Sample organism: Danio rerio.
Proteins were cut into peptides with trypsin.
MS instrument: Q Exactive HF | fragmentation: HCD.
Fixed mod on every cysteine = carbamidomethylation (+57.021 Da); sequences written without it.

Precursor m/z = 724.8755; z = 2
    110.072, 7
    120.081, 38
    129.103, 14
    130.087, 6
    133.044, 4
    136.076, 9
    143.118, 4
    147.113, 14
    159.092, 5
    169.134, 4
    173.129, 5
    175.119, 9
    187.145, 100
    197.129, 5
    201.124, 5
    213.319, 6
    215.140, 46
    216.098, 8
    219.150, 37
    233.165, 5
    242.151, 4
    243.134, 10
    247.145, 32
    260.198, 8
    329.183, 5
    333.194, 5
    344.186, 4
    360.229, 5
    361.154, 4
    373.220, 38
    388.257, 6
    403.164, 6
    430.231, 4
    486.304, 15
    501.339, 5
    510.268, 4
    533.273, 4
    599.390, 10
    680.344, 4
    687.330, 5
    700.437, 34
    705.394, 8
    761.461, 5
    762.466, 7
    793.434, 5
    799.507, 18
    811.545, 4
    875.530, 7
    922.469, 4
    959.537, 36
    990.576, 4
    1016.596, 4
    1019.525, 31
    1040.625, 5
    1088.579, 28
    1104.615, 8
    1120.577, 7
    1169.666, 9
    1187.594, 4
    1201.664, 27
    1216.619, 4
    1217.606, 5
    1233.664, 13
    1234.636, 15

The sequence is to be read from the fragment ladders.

Precursor neutral mass is 1447.736 Da (m/z 724.8755, charge state 2+).

The y ions, taken from the C-terminus, build up from water plus a proton (19.018):
y1 147.113: +128.095 = K
y2 333.194: +186.081 = W
y4 533.273: +200.079 = a gap (could be A + E, in either order)
y5 680.344: +147.071 = F
y6 793.434: +113.090 = L/I
y7 922.469: +129.035 = E
y8 1019.525: +97.056 = P
y9 1120.577: +101.052 = T
From the last y ion up to MH+: 328.17 = a stretch of undetermined residues

b series | from N-terminus | start H+ (1.007):
b2 215.140: +214.133 = a gap (could be L/I + T, in either order)
b3 329.183: +114.043 = N
b4 430.231: +101.048 = T

These steps get as far as [gap 214.133]NTPELF[gap 200.079]WK, leaving the gaps open. L = Leu or Ile.

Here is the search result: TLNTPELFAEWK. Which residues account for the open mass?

The gap of 214.133 is TL, calculated 214.132.
The gap of 200.079 is AE, calculated 200.080.
Whole peptide: calculated 1447.735 Da, measured 1447.736.

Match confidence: confident
Ion assignments:
147.113 y1
333.194 y2
533.273 y4
680.344 y5
793.434 y6
922.469 y7
1019.525 y8
510.268 y8 2+
1120.577 y9
215.140 b2
329.183 b3
430.231 b4
129.103 y1-H2O
130.087 y1-NH3
1216.619 y10-H2O
197.129 b2-H2O
187.145 a2
120.081 imm(F)
159.092 imm(W)